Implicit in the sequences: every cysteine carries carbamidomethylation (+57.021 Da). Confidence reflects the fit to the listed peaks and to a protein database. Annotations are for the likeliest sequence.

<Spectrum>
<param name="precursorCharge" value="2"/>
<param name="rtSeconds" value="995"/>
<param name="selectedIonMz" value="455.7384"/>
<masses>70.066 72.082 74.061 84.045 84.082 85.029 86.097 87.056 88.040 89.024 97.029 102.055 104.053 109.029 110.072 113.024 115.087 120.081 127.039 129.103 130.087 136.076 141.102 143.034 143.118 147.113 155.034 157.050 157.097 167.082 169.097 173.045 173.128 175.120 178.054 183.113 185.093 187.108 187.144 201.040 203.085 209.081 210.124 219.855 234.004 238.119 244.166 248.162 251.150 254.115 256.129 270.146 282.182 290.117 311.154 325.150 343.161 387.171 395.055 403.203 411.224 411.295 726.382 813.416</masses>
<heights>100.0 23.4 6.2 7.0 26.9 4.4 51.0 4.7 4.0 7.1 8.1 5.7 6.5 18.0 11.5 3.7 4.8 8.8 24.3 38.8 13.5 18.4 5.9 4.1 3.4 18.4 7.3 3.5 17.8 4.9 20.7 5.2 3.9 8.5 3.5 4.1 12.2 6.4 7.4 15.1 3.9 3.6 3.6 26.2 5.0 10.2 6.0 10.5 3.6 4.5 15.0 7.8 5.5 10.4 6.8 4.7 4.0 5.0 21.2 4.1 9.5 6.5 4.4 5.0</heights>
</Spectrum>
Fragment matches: P immonium 70.07, T immonium 74.06, K-NH3 immonium 84.08, L/I immonium 86.10, M immonium 104.05, y1-H2O 129.10, y1-NH3 130.09, Y immonium 136.08, y1 147.11, a2 157.10, b2-H2O 167.08, b2 185.09, int(AM) 203.09, b3-H2O 238.12, y2 248.16, b3 256.13, int(SAM) 290.12, b4 387.17, int(SAMI) 403.20, y3 411.22, y6 726.38, y7 813.42
Sequence: PSAMIYTK
Match confidence: high, 99%
PTMs: none
Share of listed intensity explained: 53%
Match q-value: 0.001
Protein match: Hsc70-interacting protein (PF3D7_0527500, Q8I3J0)
Taxon: Plasmodium falciparum
Residues the ladder does not order: none

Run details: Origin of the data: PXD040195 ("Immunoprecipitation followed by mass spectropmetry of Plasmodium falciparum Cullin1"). Sample: Plasmodium falciparum 3D7. The sample: material: parasite lysate (asexual erythrocytic stages); genotype: GFP-expressing control; treatment: GFP-Trap immunoprecipitation; time: asynchronous culture; medium: RPMI 1640-albumax with human erythrocytes; extract: GFP-Trap eluate, in-gel tryptic digest. Digestion of the proteins employed trypsin. Note that the data were acquired on Q Exactive HF with HCD fragmentation.